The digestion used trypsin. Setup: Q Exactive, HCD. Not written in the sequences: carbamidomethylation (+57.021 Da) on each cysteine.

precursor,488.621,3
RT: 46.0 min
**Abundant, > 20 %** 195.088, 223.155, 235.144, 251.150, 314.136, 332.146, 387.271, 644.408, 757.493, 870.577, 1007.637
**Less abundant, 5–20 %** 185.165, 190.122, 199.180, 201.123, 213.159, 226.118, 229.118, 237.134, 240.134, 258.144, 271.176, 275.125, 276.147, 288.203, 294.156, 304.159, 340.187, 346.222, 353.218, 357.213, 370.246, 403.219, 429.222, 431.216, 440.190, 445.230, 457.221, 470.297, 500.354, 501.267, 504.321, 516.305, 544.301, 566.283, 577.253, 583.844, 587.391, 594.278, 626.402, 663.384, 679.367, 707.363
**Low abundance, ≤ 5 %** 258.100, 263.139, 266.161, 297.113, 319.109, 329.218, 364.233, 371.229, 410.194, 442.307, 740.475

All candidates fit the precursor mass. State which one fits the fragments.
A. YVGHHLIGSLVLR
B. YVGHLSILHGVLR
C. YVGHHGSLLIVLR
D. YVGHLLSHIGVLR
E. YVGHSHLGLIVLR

Chosen: A (YVGHHLIGSLVLR).

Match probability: 0.99
Matched peaks: 185.165 (int LV-28), 195.088 (int GH), 201.123 (int SL), 213.159 (int LV), 223.155 (int HL-28), 235.144 (a2), 240.134 (int IGS-18), 251.150 (int HL), 258.144 (int IGS), 263.139 (b2), 271.176 (y2-17), 275.125 (int HH), 288.203 (y2), 294.156 (int VGH), 332.146 (int GHH), 357.213 (int GSLV), 364.233 (int HLI), 370.246 (y3-17), 371.229 (int LIGS), 387.271 (y3), 429.222 (a4), 431.216 (int VGHH), 445.230 (int GHHL), 457.221 (b4), 500.354 (y4), 504.321 (y9^2), 566.283 (a5), 587.391 (y5), 594.278 (b5), 626.402 (y6-18), 644.408 (y6), 679.367 (a6), 707.363 (b6), 757.493 (y7), 870.577 (y8), 1007.637 (y9)